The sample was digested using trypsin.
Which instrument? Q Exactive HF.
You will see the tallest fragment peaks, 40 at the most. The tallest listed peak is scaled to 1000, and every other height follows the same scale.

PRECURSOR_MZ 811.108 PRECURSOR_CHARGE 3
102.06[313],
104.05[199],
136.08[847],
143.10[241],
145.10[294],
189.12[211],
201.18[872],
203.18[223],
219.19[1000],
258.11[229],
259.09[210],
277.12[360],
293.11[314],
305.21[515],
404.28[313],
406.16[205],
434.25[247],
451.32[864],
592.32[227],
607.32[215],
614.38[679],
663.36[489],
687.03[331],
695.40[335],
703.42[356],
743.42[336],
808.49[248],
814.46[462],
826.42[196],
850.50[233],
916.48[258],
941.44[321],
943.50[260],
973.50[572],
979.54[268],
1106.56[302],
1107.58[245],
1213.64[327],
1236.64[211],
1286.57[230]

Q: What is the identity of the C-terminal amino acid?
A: A = alanine.

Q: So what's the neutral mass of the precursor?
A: 2430.302 Da = 3 × (m/z − 1.00728).

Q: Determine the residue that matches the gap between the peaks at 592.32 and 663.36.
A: The two peaks differ by 71.04; this matches alanine (A), residue mass 71.04.

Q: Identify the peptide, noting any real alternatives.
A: (+304.21)-ESAAYDSEEIK(+304.21)NILAVA
Conf.: high

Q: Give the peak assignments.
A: {"y2": 189.12, "b1": 434.25, "b3": 592.32, "b4": 663.36, "b5": 826.42, "b6": 941.44, "b9": 1286.57, "b11²⁺": 916.48, "b12²⁺": 973.50, "imm. E": 102.06, "imm. Y": 136.08, "cleaved tag": 305.21}